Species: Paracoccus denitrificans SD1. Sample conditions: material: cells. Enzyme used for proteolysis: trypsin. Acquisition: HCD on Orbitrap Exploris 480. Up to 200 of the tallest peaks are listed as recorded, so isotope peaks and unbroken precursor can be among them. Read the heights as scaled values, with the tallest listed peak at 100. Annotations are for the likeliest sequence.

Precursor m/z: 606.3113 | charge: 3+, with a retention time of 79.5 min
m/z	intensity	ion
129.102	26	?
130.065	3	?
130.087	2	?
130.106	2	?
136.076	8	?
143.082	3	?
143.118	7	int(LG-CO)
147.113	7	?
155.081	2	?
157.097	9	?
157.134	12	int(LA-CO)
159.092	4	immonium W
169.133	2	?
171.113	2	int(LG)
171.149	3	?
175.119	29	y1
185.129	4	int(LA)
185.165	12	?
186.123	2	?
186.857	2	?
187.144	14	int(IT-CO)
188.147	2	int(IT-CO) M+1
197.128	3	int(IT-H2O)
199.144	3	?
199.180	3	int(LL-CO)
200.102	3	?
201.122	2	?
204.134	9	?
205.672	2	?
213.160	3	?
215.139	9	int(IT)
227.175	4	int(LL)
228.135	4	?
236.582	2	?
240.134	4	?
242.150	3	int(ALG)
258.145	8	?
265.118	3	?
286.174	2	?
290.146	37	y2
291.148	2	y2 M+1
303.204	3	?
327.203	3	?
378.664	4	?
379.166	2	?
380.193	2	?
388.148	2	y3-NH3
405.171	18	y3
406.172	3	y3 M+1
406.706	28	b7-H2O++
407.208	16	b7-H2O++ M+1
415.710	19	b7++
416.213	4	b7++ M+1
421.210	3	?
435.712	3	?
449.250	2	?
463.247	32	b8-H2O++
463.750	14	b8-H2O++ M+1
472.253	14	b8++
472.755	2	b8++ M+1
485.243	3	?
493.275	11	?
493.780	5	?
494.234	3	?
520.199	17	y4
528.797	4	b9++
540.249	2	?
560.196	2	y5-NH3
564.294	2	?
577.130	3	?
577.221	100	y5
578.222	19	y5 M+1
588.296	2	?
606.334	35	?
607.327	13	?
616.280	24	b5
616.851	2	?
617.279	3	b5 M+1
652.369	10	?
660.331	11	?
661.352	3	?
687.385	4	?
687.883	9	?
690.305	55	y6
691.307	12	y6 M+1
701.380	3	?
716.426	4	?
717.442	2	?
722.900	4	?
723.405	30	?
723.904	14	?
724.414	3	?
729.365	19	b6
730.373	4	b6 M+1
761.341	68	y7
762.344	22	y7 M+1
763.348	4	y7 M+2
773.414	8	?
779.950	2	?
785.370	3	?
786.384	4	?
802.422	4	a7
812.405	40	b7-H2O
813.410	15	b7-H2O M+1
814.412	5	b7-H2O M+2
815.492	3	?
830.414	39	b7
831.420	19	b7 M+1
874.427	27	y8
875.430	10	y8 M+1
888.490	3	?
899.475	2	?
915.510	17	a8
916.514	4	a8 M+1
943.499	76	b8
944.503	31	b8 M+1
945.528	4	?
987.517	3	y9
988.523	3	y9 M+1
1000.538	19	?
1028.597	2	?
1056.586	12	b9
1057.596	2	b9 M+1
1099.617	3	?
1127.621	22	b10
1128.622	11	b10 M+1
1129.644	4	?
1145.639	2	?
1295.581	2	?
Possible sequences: {"RWSGEITLLALGDDDR": "99%"}
PTMs: none
Formula: C78H125N23O27
Calculated mass: 1815.9115 Da
Bonds covered: 11 of 15
Protein match: UBA/THIF-type NAD/FAD binding protein (Pden_0037, A1AY10)
Residues: 305-320
Taxon: Paracoccus denitrificans
Precursor neutral mass: 1815.912 Da